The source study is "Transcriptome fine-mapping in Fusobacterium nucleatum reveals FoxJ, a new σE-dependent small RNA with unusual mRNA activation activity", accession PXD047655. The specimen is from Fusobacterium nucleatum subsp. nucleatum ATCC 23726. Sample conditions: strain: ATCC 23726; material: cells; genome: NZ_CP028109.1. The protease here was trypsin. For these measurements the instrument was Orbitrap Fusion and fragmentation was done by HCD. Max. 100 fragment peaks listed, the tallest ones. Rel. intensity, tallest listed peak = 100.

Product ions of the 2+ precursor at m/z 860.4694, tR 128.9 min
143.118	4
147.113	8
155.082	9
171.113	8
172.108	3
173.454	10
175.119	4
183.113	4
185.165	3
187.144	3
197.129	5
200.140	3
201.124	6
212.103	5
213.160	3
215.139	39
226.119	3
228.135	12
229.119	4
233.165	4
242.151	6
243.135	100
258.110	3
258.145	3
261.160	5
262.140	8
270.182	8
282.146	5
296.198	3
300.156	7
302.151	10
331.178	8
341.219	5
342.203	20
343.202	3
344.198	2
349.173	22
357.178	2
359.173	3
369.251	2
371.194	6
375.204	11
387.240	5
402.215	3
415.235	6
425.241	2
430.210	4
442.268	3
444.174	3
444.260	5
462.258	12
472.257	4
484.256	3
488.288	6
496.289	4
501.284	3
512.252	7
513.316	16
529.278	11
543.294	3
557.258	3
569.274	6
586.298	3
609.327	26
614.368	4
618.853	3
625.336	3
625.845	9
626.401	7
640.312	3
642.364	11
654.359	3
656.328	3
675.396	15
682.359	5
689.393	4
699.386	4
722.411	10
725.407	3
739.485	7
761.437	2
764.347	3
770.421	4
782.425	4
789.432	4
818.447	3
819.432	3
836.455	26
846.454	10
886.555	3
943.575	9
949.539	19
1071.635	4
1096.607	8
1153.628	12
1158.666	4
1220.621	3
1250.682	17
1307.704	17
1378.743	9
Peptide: LEVAGPGFINIFLSDK [high, 99%]
Modifications: none; Chemical formula: C81H126N18O23; Calculated mass: 1718.9243 Da; Precursor error: -0.0 ppm; Cleavages seen: 14 of 15; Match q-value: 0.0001; From protein: Arginine--tRNA ligase (argS, Q8RG14); Protein positions: 77-92; Taxon: Fusobacterium nucleatum; Order not shown by the fragments: L1-E2
Fragment matches: 147.113 = y1; 262.140 = y2; 349.173 = y3; 462.258 = y4; 609.327 = y5; 722.411 = y6; 836.455 = y7; 949.539 = y8; 1096.607 = y9; 1153.628 = y10; 1250.682 = y11; 625.845 = y11++; 1307.704 = y12; 654.359 = y12++; 1378.743 = y13; 243.135 = b2; 342.203 = b3; 818.447 = y7-H2O; 819.432 = y7-NH3; 215.139 = a2; 143.118 = internal VA-CO; 155.082 = internal GP; 171.113 = internal VA; 183.113 = internal LS-H2O; 200.140 = internal IN-CO; 201.124 = internal LS; 212.103 = internal GPG; 226.119 = internal AGP; 228.135 = internal IN; 229.119 = internal EV; 233.165 = internal FI-CO; 261.160 = internal FI; 282.146 = internal EVA-H2O; 300.156 = internal EVA; 302.151 = internal PGF; 341.219 = internal INI; 357.178 = internal EVAG; 359.173 = internal GPGF; 375.204 = internal FIN; 415.235 = internal PGFI; 488.288 = internal FINI; 529.278 = internal PGFIN; 642.364 = internal PGFINI